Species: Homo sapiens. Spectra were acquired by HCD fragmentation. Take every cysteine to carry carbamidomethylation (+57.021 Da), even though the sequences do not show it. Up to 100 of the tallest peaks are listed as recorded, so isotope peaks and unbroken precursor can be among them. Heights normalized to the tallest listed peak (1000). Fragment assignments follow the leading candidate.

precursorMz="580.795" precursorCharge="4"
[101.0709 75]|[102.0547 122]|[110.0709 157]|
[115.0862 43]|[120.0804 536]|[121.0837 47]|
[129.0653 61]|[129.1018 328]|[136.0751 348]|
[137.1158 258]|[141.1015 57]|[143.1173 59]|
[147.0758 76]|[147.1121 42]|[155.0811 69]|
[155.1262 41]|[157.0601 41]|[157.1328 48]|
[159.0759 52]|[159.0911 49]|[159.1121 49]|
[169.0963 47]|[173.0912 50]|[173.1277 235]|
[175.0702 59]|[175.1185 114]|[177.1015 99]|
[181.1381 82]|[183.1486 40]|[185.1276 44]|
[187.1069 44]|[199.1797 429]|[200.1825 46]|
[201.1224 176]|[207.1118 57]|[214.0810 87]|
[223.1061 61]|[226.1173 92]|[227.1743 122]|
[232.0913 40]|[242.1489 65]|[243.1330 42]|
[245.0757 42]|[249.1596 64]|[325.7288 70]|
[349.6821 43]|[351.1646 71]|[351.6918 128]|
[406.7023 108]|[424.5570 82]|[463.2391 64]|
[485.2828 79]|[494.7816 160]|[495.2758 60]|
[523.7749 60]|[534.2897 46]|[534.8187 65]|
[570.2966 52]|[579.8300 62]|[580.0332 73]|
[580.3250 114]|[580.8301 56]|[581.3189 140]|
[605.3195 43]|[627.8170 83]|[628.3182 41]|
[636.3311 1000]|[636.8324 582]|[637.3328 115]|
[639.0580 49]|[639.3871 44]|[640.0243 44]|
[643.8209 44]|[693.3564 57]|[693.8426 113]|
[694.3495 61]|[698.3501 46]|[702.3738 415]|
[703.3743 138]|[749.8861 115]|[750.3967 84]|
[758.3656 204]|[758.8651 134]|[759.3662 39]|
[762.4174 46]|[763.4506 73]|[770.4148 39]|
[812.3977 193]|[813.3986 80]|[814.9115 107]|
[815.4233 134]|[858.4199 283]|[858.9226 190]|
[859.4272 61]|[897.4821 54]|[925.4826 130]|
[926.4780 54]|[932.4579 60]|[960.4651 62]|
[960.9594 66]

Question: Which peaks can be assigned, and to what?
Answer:
mz,ion
175.1185,y1 +R
523.7749,y8++
636.3311,y10++ +PQ
424.5570,y10+++
693.8426,y11++ +D
758.3656,y12++ +E
814.9115,y13++ +L
858.4199,y14++ +S
960.4651,y16++ +GF
227.1743,b2 +LL
605.3195,b6
627.8170,y10-NH3++
199.1797,a2
214.0810,internal-SSG-H2O
232.0913,internal-SSG
101.0709,Q immonium
102.0547,E immonium
110.0709,H immonium
120.0804,F immonium
136.0751,Y immonium
121.0837,F immonium isotope
200.1825,a2 isotope
628.3182,y10-NH3++ isotope
636.8324,y10++ isotope
637.3328,y10++ 2nd isotope
694.3495,y11++ isotope
758.8651,y12++ isotope
759.3662,y12++ 2nd isotope
858.9226,y14++ isotope
859.4272,y14++ 2nd isotope
960.9594,y16++ isotope

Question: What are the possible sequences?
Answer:
#1 LLSSGFSLEDPQTHSNRIYR (99%)

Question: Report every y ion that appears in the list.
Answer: y1, y8, y10, y11, y12, y13, y14 and y16.

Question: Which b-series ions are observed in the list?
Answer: b2 and b6.

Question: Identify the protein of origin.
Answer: Heat shock protein HSP 90-beta (HSP90AB1, P08238), residues 663 to 682.